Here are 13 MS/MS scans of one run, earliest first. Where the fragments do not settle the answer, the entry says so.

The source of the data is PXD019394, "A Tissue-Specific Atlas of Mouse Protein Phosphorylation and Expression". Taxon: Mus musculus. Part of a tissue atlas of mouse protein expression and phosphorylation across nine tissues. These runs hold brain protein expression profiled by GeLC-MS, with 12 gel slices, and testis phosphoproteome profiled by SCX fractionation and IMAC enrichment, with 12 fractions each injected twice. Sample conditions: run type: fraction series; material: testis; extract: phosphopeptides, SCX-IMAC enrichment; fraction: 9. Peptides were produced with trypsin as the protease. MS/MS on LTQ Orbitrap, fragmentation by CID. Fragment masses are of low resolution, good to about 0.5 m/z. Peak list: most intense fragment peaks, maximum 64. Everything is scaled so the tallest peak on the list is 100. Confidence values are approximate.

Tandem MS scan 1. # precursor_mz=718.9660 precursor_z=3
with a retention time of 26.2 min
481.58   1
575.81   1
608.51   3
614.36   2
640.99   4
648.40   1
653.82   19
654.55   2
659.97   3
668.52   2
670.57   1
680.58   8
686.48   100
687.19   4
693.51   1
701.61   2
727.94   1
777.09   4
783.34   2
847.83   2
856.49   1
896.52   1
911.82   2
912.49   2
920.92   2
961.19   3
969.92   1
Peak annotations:
* 686.48 = parent-H3PO4+++
* 687.19 = y6-H2O
* 777.09 = y13++
* 847.83 = b14++
* 920.92 = y16-H3PO4++
Peptide candidates:
1. SEEEQS(+79.97)SAS(+79.97)VKKDETNVK (confidence 0.45)
2. SEEEQSS(+79.97)AS(+79.97)VKKDETNVK (confidence 0.15)
3. SEEEQS(+79.97)S(+79.97)ASVKKDETNVK (confidence 0.15)
4. SEEEQS(+79.97)SASVKKDET(+79.97)NVK (confidence 0.05)
Too few site-determining ions to place the modification firmly.
Taxon: Mus musculus

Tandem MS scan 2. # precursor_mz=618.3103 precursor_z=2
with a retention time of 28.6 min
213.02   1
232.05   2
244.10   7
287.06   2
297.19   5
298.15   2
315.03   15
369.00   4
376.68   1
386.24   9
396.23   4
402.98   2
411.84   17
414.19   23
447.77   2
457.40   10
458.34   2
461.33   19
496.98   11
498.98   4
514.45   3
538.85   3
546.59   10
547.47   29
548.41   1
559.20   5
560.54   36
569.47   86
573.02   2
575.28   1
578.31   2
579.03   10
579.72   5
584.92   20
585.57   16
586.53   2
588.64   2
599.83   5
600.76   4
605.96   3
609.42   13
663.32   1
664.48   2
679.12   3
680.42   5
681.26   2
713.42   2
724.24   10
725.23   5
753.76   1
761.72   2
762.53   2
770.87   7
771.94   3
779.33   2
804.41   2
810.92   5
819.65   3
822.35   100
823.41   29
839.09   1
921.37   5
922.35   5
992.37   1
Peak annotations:
* 232.05 = y2
* 244.10 = b3
* 297.19 = b4-H2O
* 315.03 = b4
* 386.24 = a5
* 396.23 = b5-H2O
* 411.84 = y7++
* 414.19 = b5
* 447.77 = y9-H3PO4++
* 457.40 = y4
* 458.34 = y4 13C
* 461.33 = y8++
* 496.98 = y9++
* 546.59 = y10++
* 569.47 = parent-H3PO4++
* 609.42 = parent-H2O++
* 724.24 = y7-H3PO4
* 779.33 = b8
* 822.35 = y7
* 921.37 = y8
Peptide candidates:
1. SGVAVPTS(+79.97)PKGR (confidence 0.98)
Precursor mass error: -0.9 ppm; Taxon: Mus musculus

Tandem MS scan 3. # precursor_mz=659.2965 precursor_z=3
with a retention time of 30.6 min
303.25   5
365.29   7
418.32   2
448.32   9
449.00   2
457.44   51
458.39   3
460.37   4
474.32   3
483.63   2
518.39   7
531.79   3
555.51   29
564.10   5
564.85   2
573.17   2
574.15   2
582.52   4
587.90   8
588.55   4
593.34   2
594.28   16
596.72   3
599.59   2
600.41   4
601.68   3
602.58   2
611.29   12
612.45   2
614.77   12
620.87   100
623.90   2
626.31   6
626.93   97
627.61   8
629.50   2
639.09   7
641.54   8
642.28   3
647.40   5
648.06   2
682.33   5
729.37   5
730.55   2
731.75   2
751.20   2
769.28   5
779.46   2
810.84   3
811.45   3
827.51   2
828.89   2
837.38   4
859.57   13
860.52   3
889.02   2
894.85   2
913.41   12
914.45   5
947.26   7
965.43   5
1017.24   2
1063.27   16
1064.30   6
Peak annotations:
* 303.25 = y2
* 418.32 = y3
* 448.32 = y8-H2O++
* 457.44 = y8++
* 531.79 = b10-H3PO4++
* 555.51 = y10++
* 623.90 = b12-H3PO4++
* 626.93 = parent-H3PO4+++
* 729.37 = y6
* 730.55 = y6 13C
* 769.28 = b7-H3PO4
* 810.84 = y14++
* 837.38 = b15++
* 913.41 = y8
* 914.45 = y8 13C
* 965.43 = b9-H3PO4
* 1063.27 = b9
* 1064.30 = b9 13C
Peptide candidates:
1. TSS(+79.97)KESS(+79.97)PVPSPTLDRK (confidence 0.40)
2. TS(+79.97)SKESS(+79.97)PVPSPTLDRK (confidence 0.40)
3. T(+79.97)SSKESS(+79.97)PVPSPTLDRK (confidence 0.10)
Too few site-determining ions to place the modification firmly.
Taxon: Mus musculus

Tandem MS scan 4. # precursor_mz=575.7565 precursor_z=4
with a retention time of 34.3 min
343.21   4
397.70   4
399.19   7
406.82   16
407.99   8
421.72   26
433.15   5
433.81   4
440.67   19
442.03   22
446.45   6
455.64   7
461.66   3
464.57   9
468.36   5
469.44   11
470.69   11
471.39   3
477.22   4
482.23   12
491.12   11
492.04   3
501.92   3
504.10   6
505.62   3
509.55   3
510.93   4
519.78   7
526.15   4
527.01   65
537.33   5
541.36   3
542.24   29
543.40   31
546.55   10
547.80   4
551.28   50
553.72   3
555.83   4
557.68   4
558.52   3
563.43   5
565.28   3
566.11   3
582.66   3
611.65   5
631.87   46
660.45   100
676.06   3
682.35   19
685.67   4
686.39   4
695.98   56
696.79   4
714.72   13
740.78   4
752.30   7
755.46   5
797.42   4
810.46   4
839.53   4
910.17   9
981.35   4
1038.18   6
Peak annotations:
* 406.82 = b8-H3PO4++
* 421.72 = y12+++
* 440.67 = y8++ or y13+++
* 464.57 = y14+++
* 469.44 = y9++ or y15-H3PO4+++
* 470.69 = b10-H3PO4++
* 491.12 = b9++
* 551.28 = parent-H3PO4++++
* 631.87 = y12++
* 660.45 = y13++
* 682.35 = b6 or b13++
* 695.98 = y14++
* 797.42 = b7
* 839.53 = y9-H3PO4
* 910.17 = b8
* 981.35 = b9
Peptide candidates:
1. S(+79.97)AASREDLAGPDIGAS(+79.97)PQGGRK (confidence 0.55)
2. SAAS(+79.97)REDLAGPDIGAS(+79.97)PQGGRK (confidence 0.35)
Too few site-determining ions to place the modification firmly.
Taxon: Mus musculus

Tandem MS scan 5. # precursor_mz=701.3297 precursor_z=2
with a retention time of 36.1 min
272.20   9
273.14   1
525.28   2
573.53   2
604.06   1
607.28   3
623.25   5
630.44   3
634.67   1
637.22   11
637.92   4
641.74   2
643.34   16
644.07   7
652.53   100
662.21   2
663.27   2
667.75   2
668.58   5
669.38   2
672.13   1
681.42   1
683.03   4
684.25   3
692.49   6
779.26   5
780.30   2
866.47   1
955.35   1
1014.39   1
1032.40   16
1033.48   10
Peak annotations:
* 272.20 = y2
* 525.28 = y5-H3PO4
* 607.28 = y10++
* 641.74 = y11-H2O++
* 652.53 = parent-H3PO4++
* 681.42 = y6-H3PO4
* 692.49 = parent-H2O++
* 1032.40 = b10-H3PO4
* 1033.48 = b10-H3PO4 13C
Peptide candidates:
1. TSFSLSRPSS(+79.97)PR (confidence 0.80)
2. TSFSLSRPS(+79.97)SPR (confidence 0.10)
Too few site-determining ions to place the modification firmly.
Taxon: Mus musculus

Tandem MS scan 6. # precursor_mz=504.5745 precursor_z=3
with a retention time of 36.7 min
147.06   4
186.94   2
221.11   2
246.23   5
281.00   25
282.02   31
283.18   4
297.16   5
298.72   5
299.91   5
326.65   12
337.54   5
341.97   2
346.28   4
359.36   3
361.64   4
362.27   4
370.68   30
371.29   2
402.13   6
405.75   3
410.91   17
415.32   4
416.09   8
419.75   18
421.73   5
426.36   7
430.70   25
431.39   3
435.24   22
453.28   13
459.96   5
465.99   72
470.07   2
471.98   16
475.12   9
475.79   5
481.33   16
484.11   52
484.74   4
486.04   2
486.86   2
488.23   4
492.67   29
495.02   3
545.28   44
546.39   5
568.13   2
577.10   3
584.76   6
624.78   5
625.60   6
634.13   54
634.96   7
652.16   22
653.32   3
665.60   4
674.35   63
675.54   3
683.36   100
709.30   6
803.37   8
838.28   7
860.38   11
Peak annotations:
* 147.06 = y1
* 246.23 = y2
* 326.65 = b5++
* 359.36 = y3
* 370.68 = b7-H3PO4++
* 402.13 = y7++
* 410.91 = b7-H2O++
* 419.75 = b7++
* 430.70 = y8++
* 435.24 = b8-H3PO4++
* 453.28 = b4-H3PO4
* 471.98 = parent-H3PO4+++
* 475.12 = b8-H2O++
* 481.33 = y9++
* 484.11 = b8++
* 488.23 = y4
* 545.28 = y5
* 546.39 = y5 13C
* 584.76 = b11-H3PO4++
* 652.16 = b5
* 653.32 = b5 13C
* 674.35 = y6
* 675.54 = y6 13C
* 683.36 = b12++
* 709.30 = b6
* 803.37 = y7
* 838.28 = b7
* 860.38 = y8
Peptide candidates:
1. RNS(+79.97)LTGEEGELVK (confidence 0.98)
Precursor mass error: -0.8 ppm; Taxon: Mus musculus

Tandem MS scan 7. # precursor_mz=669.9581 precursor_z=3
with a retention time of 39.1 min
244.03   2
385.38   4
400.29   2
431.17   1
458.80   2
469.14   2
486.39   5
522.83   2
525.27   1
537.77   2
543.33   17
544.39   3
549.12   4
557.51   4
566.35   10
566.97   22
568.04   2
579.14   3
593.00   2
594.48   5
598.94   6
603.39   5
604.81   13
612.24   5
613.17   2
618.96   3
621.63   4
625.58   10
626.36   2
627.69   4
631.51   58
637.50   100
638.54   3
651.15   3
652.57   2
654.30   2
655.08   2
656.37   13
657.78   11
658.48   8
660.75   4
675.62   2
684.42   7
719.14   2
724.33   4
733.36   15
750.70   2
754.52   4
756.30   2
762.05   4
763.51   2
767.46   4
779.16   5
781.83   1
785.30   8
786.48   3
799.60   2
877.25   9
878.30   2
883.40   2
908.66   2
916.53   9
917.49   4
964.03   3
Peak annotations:
* 385.38 = y3
* 486.39 = y4
* 543.33 = y5
* 544.39 = y5 13C
* 566.35 = y10++
* 627.69 = b11-H3PO4++
* 637.50 = parent-H3PO4+++
* 656.37 = y6
* 684.42 = b12-H3PO4++
* 733.36 = b12++
* 767.46 = y7-H2O
* 877.25 = b7
* 878.30 = b7 13C
* 916.53 = y8
Peptide candidates:
1. SRS(+79.97)SS(+79.97)PDSKMELGTPLR (confidence 0.50)
2. SRSS(+79.97)S(+79.97)PDSKMELGTPLR (confidence 0.30)
3. S(+79.97)RSSS(+79.97)PDSKMELGTPLR (confidence 0.15)
Too few site-determining ions to place the modification firmly.
Taxon: Mus musculus

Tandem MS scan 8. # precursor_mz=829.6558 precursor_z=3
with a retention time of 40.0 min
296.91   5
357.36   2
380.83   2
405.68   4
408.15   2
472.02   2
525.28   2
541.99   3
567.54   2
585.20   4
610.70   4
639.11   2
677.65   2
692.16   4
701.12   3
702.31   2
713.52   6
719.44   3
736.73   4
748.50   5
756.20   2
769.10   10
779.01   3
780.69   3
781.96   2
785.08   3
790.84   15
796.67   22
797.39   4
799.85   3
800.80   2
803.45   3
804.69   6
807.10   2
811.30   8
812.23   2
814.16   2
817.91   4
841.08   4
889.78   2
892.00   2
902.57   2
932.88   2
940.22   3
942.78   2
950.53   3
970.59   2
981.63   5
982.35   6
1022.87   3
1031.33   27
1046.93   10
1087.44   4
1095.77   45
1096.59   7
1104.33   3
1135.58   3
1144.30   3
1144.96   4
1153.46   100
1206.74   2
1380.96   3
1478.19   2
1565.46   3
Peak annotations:
* 296.91 = y2
* 408.15 = y3-H2O
* 525.28 = y4
* 585.20 = b5
* 677.65 = b12-H3PO4++
* 796.67 = parent-H3PO4+++
* 807.10 = y6
* 982.35 = b17-H3PO4++
* 1031.33 = b17++
* 1046.93 = b18-H3PO4++
* 1095.77 = b18++
* 1104.33 = b19-H3PO4++
* 1153.46 = b19++
* 1565.46 = b13
Peptide candidates:
1. KQSQIQNQQS(+79.97)SDLDS(+79.97)DVEDY (confidence 0.50)
2. KQSQIQNQQSS(+79.97)DLDS(+79.97)DVEDY (confidence 0.45)
Too few site-determining ions to place the modification firmly.
Taxon: Mus musculus

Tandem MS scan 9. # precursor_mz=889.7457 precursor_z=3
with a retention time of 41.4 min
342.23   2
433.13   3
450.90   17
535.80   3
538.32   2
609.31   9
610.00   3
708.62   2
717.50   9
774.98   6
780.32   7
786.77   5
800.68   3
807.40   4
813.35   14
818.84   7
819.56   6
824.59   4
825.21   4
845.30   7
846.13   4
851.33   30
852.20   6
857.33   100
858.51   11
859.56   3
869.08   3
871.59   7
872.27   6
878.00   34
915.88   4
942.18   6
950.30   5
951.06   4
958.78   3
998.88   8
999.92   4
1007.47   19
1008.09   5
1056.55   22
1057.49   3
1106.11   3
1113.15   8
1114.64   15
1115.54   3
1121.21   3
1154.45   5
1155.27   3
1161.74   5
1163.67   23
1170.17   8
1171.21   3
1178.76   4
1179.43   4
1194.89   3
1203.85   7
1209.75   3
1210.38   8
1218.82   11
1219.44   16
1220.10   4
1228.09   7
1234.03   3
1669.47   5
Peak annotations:
* 342.23 = b3
* 450.90 = y8++
* 535.80 = y10++
* 538.32 = b5-H2O
* 609.31 = y11++
* 717.50 = y13++
* 813.35 = y21-H2O+++ or y21-NH3+++
* 857.33 = parent-H3PO4+++
* 915.88 = y16++
* 1007.47 = y18-H3PO4++
* 1056.55 = y18++
* 1114.64 = y20-H3PO4++
* 1163.67 = y20++ or b21-H3PO4++
* 1219.44 = y21-H2O++ or y21-NH3++
* 1228.09 = y21++
Peptide candidates:
1. IVETINS(+79.97)DS(+79.97)DSEFGIPKKTTTPK (confidence 0.75)
2. IVETINS(+79.97)DSDS(+79.97)EFGIPKKTTTPK (confidence 0.20)
Too few site-determining ions to place the modification firmly.
Taxon: Mus musculus

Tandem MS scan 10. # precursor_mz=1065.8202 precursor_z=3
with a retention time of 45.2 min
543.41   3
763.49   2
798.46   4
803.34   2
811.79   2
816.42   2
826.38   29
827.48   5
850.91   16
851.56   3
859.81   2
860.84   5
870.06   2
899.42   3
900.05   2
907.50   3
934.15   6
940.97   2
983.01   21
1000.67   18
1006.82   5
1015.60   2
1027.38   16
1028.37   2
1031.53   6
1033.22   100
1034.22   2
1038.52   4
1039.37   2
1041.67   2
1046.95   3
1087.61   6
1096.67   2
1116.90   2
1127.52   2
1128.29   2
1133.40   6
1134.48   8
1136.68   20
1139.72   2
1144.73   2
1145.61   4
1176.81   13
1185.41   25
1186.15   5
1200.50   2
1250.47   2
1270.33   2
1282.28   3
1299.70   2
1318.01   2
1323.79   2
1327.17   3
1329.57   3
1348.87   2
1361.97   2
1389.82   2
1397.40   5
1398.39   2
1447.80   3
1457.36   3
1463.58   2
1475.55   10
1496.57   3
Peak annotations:
* 811.79 = y14-H3PO4++
* 826.38 = b8
* 827.48 = b8 13C
* 850.91 = b16-H3PO4++
* 860.84 = y14++
* 899.42 = b17-H3PO4++
* 983.01 = y16++ or b18-H3PO4++
* 1033.22 = parent-H3PO4+++
* 1133.40 = y10
* 1134.48 = b11
* 1176.81 = y20-NH3++ or y20-H2O++
* 1185.41 = y20++
* 1270.33 = y22++
* 1327.17 = y23++
* 1397.40 = y12
* 1398.39 = y12 13C
* 1447.80 = b26-H3PO4++
* 1475.55 = b14
* 1496.57 = b26++
Peptide candidates:
1. LRTGDLGIPPNPEDRS(+79.97)PS(+79.97)PEPIYNSEGK (confidence 0.98)
Precursor mass error: +2.0 ppm; Taxon: Mus musculus

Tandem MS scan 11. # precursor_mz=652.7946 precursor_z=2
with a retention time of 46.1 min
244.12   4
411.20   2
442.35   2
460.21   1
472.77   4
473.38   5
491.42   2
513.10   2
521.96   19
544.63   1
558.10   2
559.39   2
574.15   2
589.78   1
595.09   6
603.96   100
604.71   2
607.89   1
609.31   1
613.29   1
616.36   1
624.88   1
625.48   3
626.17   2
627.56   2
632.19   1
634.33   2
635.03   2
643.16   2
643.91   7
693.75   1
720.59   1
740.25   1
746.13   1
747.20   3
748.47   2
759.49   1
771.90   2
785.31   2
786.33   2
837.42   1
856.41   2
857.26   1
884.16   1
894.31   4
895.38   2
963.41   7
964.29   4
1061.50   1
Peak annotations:
* 244.12 = y2
* 411.20 = y3
* 460.21 = y4-H3PO4
* 472.77 = y8-H3PO4++
* 521.96 = y8++
* 603.96 = parent-H3PO4++
* 616.36 = y5-H3PO4
* 643.91 = parent-H2O++
* 747.20 = b6
* 785.31 = y6
* 894.31 = b7
* 895.38 = b7 13C
* 963.41 = b8-H3PO4
* 964.29 = b8-H3PO4 13C
Peptide candidates:
1. FDWAARFS(+79.97)PK (confidence 0.99)
Precursor mass error: -0.3 ppm; Taxon: Mus musculus

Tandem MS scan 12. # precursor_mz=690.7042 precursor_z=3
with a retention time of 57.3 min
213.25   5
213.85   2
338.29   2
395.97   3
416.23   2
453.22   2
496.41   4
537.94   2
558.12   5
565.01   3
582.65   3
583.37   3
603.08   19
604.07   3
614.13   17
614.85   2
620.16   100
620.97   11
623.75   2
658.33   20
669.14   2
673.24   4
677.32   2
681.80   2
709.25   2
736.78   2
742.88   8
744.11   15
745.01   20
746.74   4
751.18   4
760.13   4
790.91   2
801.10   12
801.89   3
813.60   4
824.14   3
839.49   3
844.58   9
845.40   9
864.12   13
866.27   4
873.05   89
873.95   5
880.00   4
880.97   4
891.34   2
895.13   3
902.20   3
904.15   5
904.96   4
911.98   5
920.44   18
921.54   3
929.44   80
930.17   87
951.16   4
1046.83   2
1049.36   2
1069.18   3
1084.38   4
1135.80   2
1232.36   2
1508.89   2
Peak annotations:
* 213.25 = b2
* 583.37 = b6
* 614.13 = y17-H2O+++
* 620.16 = y17+++
* 658.33 = parent-H3PO4+++
* 744.11 = y13++
* 801.10 = y14++
* 824.14 = y16-H3PO4++
* 844.58 = y15++
* 864.12 = y16-H2O++
* 873.05 = y16++
* 920.44 = y17-H2O++
* 929.44 = y17++
Peptide candidates:
1. LVIGSLPAHLS(+79.97)PHLFGGFK (confidence 0.99)
Precursor mass error: +2.1 ppm; Taxon: Mus musculus

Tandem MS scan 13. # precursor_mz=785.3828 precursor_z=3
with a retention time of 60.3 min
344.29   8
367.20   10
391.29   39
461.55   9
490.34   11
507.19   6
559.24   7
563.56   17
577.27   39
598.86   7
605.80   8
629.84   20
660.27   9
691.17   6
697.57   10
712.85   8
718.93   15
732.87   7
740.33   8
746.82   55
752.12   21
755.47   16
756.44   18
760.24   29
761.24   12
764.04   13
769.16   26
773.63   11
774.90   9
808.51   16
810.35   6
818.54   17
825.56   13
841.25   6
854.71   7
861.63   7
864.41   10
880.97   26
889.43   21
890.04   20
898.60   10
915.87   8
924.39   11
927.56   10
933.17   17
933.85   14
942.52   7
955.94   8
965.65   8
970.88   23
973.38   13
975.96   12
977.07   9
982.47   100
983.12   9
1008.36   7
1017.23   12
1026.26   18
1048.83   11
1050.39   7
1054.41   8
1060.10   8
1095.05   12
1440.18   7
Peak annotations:
* 391.29 = y3
* 490.34 = y4
* 559.24 = y5-H2O
* 563.56 = b11-H3PO4++
* 577.27 = y5
* 755.47 = b7-H2O
* 756.44 = b7-NH3 or y20+++
* 769.16 = b14++
* 773.63 = b7
* 818.54 = y7
* 825.56 = b15++
* 889.43 = b16++
* 933.17 = b17++
* 933.85 = b18-H3PO4++
* 942.52 = y18-H3PO4++
* 982.47 = b18++
* 1017.23 = b19-H2O++
* 1026.26 = b19++
Peptide candidates:
1. SRESANQPSS(+79.97)VLSLLQSVSER (confidence 0.35)
2. SRESANQPS(+79.97)SVLSLLQSVSER (confidence 0.25)
3. SRESANQPSSVLS(+79.97)LLQSVSER (confidence 0.25)
4. SRES(+79.97)ANQPSSVLSLLQSVSER (confidence 0.10)
Too few site-determining ions to place the modification firmly.
Taxon: Mus musculus